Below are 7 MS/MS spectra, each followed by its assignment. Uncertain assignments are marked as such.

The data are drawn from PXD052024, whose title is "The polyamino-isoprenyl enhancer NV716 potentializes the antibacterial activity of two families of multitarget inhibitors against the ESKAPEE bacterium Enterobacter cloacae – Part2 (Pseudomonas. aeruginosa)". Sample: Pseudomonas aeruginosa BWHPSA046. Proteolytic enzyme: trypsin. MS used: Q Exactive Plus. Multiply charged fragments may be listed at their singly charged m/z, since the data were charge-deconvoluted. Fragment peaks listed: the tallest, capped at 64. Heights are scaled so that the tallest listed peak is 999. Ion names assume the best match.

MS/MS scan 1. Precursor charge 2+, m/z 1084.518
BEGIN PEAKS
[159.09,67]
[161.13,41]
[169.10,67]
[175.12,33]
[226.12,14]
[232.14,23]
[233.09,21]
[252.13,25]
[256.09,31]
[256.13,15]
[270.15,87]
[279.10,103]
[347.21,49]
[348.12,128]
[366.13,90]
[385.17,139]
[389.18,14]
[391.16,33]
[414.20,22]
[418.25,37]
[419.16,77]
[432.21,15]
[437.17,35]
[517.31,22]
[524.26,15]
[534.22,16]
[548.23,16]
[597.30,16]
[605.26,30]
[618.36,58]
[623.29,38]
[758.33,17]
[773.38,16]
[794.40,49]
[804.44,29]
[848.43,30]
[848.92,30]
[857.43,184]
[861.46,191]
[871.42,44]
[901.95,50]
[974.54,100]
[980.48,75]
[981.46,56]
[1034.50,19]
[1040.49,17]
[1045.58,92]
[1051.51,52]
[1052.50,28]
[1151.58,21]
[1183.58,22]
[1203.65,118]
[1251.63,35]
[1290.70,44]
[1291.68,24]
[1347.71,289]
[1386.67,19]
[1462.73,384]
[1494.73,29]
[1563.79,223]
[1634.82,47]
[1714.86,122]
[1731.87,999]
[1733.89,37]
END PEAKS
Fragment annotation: no ion series assigned
Best match: not identified
Observed mass: 2167.021 Da

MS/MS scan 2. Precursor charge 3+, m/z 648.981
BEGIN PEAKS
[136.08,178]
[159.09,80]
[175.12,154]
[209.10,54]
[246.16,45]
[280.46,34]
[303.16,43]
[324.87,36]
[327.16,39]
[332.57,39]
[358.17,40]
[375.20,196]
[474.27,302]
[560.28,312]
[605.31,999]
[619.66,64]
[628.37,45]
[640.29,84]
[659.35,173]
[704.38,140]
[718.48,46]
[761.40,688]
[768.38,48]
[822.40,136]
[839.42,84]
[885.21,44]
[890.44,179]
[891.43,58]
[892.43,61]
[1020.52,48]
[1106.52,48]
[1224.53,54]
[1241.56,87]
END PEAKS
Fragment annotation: y1 = 175.12, y3 = 375.20, y4 = 474.27, y5 = 605.31, y5++ = 303.16, y6 = 704.38, y7 = 761.40, y8 = 890.44, y10 = 1106.52, b6 = 640.29, b7 = 768.38, b8 = 839.42, b12 = 1241.56, y3-NH3 = 358.17, b8-NH3 = 822.40, b12-NH3 = 1224.53, int(AH) = 209.10
Best match: [Carbamyl]-GAM[Oxidation]LAHKASEEGVMVAER
Probability: 45%
Other possibilities: GAM[Oxidation]LAHK[Carbamyl]ASEEGVMVAER, 45%
Observed mass: 1943.921 Da

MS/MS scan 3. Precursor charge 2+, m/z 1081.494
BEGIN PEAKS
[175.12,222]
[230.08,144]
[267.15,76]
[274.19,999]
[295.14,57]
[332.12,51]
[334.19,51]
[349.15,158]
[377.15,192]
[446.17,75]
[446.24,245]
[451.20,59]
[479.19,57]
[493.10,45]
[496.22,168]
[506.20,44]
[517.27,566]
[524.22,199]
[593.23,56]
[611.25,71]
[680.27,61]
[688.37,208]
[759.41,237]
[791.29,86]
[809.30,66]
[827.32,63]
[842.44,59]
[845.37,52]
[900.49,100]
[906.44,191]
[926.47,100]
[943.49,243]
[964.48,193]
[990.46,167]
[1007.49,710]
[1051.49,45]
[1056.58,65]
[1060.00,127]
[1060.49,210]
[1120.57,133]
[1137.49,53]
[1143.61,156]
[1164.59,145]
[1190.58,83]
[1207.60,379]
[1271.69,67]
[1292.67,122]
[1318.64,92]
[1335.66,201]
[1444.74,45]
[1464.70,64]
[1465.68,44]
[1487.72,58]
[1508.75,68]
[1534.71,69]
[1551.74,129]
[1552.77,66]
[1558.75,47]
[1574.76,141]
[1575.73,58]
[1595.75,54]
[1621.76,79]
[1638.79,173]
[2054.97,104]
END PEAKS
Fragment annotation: y1 = 175.12, y2 = 274.19, y4 = 446.24, y5 = 517.27, y6 = 688.37, y7 = 759.41, y8 = 906.44, y9 = 1007.49, y10 = 1120.57, y11 = 1207.60, y12 = 1335.66, y13 = 1464.70, y14 = 1551.74, y15 = 1638.79, b3 = 230.08, b4 = 377.15, b5 = 524.22, b6 = 611.25, b8 = 827.32, y9-CH4SO = 943.49, y9-NH3 = 990.46, y10-CH4SO = 1056.58, y11-CH4SO = 1143.61, y11-NH3 = 1190.58, y12-NH3 = 1318.64, y14-NH3 = 1534.71, y15-NH3 = 1621.76, b5-H2O = 506.20, b6-H2O = 593.23, b7-H2O = 680.27, b8-H2O = 809.30, b11-H2O = 1137.49, a4 = 349.15, a5 = 496.22, int(FF-CO) = 267.15, int(FF) = 295.14
Best match: GGDFFSSEQSITM[Oxidation]AK[Carbamyl]AGDVR
Probability: 90%
Mods: oxidation on M13 and carbamylation on K15
Bonds covered: 16 of 19
Observed mass: 2160.973 Da
Residues whose order the peaks leave open: G1-D3, G17-D18

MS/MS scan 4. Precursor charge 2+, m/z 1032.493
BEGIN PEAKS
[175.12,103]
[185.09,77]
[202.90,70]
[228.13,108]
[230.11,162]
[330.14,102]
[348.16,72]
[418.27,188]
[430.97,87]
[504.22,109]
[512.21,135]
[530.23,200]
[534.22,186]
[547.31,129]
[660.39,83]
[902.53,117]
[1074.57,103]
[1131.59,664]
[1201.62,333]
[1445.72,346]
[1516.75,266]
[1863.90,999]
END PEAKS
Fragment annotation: y4 = 418.27, y5 = 547.31, y6 = 660.39, y8 = 902.53, y10 = 1074.57, y11 = 1131.59, y14 = 1445.72, y15 = 1516.75, y18 = 1863.90, b5-H2O = 530.23, int(PS) = 185.09, int(PSY-H2O) = 330.14, int(PSY) = 348.16
Best match: EAPSYADQAGGN[Deamidated]ELLETGIK
Probability: 90%
Mods: deamidation on N12
Bonds covered: 9 of 19
Observed mass: 2062.971 Da
Residues whose order the peaks leave open: E1-A2, P3-Y5, D7-A9, G11-N12, E13-L14, T17-K20

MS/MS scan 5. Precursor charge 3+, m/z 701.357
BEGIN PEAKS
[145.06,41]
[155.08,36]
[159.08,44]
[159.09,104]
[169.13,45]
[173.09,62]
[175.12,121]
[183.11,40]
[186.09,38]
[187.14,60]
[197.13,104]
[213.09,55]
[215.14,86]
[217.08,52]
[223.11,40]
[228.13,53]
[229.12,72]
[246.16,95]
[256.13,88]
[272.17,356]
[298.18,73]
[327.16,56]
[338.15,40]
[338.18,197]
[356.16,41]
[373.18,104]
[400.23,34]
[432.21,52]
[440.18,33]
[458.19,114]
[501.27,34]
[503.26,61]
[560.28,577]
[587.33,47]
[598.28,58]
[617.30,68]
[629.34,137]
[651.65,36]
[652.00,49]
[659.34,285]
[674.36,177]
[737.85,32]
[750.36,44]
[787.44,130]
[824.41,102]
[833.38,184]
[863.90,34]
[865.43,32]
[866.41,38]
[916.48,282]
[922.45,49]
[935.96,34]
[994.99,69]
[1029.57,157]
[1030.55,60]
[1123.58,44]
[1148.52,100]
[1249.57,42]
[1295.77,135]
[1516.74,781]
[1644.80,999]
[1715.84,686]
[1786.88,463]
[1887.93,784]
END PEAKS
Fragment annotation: y1 = 175.12, y2 = 272.17, y4 = 400.23, y5 = 501.27, y6 = 629.34, y14 = 1516.74, y16 = 1644.80, y17 = 1715.84, y18 = 1786.88, y19 = 1887.93, y20++ = 994.99, b2 = 215.14, y14-NH3++ = 750.36, y19-NH3++ = 935.96, b2-H2O = 197.13, b3-H2O = 298.18, a2 = 187.14, int(GP) = 155.08, int(TA) = 173.09, int(VQ) = 228.13, int(TAGP) = 327.16
Best match: LTTAAGAPVVDNQNVQTAGPR with a sodium ion in place of a proton (+21.982 Da) (unlocalised)
Probability: 90%
Observed mass: 2101.049 Da

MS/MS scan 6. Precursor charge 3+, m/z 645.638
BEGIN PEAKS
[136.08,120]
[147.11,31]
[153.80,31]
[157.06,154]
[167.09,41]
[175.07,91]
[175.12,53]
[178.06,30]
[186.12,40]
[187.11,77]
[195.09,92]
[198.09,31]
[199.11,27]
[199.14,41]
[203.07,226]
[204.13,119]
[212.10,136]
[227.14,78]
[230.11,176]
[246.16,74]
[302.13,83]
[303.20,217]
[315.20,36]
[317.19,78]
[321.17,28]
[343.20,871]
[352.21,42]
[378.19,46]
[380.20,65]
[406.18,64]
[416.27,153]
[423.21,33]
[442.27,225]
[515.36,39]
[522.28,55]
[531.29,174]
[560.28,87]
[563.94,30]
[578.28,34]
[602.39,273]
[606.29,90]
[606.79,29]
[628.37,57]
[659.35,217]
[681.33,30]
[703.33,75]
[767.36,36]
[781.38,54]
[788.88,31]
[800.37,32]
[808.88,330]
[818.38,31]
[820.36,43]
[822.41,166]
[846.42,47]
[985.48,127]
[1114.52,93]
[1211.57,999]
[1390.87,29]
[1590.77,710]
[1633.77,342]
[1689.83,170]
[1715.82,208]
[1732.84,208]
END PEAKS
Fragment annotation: y1 = 175.12, y2 = 246.16, y3 = 317.19, y4 = 416.27, y5 = 531.29, y6 = 659.35, y7 = 822.41, y8 = 985.48, y9 = 1114.52, y10 = 1211.57, y10++ = 606.29, y12++ = 703.33, y13++ = 788.88, y14 = 1633.77, y15 = 1732.84, y15+++ = 578.28, b2 = 203.07, b3 = 302.13, y6-H2O++ = 321.17, y14-NH3++ = 808.88, y15-NH3 = 1715.82, a2 = 175.07, int(GH-CO) = 167.09, int(GH) = 195.09, int(GK[Carbamyl]GH) = 423.21, immonium Y = 136.08
Best match: SDVGK[Carbamyl]GHPEYYQDVAAR
Probability: 90%
Mods: carbamylation on K5
Bonds covered: 14 of 16
Observed mass: 1933.892 Da
Residues whose order the peaks leave open: S1-D2, G6-H7

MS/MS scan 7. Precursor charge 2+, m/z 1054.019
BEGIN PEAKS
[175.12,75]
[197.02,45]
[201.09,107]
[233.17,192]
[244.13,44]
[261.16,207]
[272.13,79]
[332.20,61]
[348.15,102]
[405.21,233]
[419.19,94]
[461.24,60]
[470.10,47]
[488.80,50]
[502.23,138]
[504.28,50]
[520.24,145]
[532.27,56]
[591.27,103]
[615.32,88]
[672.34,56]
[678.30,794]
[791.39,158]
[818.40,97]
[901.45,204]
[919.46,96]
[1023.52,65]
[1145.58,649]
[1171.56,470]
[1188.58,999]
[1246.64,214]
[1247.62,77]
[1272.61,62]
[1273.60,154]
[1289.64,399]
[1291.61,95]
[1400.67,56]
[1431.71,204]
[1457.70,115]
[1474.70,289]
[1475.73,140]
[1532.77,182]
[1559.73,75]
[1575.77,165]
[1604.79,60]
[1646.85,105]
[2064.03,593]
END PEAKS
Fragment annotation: y1 = 175.12, y3 = 405.21, y4 = 520.24, y5 = 591.27, y6 = 678.30, y7 = 791.39, y10 = 1188.58, y11 = 1289.64, y13 = 1474.70, y14 = 1575.77, b2 = 261.16, b3 = 332.20, b4 = 461.24, b5 = 532.27, b8 = 818.40, b9 = 919.46, y4-H2O = 502.23, y10-NH3 = 1171.56, y11-NH3 = 1272.61, y12-NH3 = 1400.67, y13-NH3 = 1457.70, b6-H2O = 615.32, b7-H2O = 672.34, b9-H2O = 901.45, a2 = 233.17, a5 = 504.28, int(AE) = 201.09, int(AEA) = 272.13, int(FAE) = 348.15, int(FAEA) = 419.19
Best match: IFAEATGQTPEK[Carbamyl]ISADTER
Probability: 90%
Mods: carbamylation on K12
Bonds covered: 13 of 18
Observed mass: 2106.023 Da
Residues whose order the peaks leave open: I1-F2, G7-Q8, P10-K12, T17-E18